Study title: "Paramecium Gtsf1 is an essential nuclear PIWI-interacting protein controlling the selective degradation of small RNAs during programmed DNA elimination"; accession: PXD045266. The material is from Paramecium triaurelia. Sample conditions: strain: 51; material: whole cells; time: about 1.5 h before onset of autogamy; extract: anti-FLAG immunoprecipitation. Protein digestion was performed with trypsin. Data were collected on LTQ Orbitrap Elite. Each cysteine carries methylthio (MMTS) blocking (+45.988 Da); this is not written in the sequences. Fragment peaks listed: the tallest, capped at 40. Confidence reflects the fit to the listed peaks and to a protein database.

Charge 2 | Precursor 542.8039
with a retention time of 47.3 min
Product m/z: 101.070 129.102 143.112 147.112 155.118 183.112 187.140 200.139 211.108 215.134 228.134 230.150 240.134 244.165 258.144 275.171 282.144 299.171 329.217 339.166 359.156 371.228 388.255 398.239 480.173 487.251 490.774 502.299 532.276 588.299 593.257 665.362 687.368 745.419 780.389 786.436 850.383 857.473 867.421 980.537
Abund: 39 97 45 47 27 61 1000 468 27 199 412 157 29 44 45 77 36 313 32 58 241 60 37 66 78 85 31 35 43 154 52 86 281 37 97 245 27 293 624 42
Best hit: NLAVVTKPGAD (prob. 99%)
PTMs: none
Elemental formula: C47H81N13O16
Calculated monoisotopic mass: 1083.5924 Da
Share of listed intensity explained: 49%
Neutral mass: 1083.593 Da
Ion assignments: 200.139 -> a2 | 228.134 -> b2 | 299.171 -> b3 | 857.473 -> y9 | 687.368 -> y7 | 786.436 -> y8 | 359.156 -> y4 | 230.150 -> internal TK | 588.299 -> y6 | 487.251 -> y5 | 398.239 -> b4 | 371.228 -> internal AVVT | 282.144 -> b3-NH3 | 329.217 -> internal VTK | 211.108 -> b2-NH3